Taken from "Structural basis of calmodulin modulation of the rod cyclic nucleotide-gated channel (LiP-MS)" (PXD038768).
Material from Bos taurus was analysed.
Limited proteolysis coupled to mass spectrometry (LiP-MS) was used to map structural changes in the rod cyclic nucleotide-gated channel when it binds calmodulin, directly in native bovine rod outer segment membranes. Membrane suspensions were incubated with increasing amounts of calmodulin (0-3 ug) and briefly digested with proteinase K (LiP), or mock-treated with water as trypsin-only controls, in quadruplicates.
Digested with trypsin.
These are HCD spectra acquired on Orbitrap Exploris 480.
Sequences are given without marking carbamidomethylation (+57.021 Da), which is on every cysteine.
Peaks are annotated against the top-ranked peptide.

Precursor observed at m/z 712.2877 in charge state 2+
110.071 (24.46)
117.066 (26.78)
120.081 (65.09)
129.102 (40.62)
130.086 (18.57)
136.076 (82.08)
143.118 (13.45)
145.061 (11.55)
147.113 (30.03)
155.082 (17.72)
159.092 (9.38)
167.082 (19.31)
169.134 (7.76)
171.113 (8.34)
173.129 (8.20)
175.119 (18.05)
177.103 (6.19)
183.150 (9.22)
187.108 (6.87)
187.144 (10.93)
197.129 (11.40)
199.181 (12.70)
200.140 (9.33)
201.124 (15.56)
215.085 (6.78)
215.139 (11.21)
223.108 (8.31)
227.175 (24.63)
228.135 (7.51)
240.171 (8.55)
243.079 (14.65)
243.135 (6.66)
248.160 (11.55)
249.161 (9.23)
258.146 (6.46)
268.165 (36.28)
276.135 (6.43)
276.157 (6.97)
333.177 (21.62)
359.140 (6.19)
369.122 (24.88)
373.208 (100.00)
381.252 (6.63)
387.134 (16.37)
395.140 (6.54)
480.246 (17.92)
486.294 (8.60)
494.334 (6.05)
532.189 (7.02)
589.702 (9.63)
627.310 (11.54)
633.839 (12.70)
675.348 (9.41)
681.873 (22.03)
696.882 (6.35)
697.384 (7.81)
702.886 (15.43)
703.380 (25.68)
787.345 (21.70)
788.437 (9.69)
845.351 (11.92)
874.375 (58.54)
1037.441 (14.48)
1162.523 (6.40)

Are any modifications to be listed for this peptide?
Yes, modified as follows: cyclisation to pyroglutamate on the N-terminus.

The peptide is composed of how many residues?
12 amino acid residues.

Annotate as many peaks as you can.
147.113 y1 +K; 276.157 y2 +E; 333.177 y3 +G; 480.246 y4 +F; 627.310 y5 +F; 787.345 y6 +C; 874.375 y7 +S; 1037.441 y8 +Y; 243.079 b2 +[Gln->pyro-Glu]-QM; 387.134 b4 +GS; 129.102 y1-H2O; 130.086 y1-NH3; 258.146 y2-H2O; 369.122 b4-H2O; 532.189 b5-H2O; 215.085 a2; 359.140 a4; 395.140 internal-SCF; 120.081 immonium F; 136.076 immonium Y

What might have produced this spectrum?
[Gln->pyro-Glu]-QMGSYSCFFGEK (99%)

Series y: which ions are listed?
y1, y2, y3, y4, y5, y6, y7 and y8.

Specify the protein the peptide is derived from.
Embigin (EMB, A0AAA9SGX1), residues 225 to 236.

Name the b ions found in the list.
b2 and b4.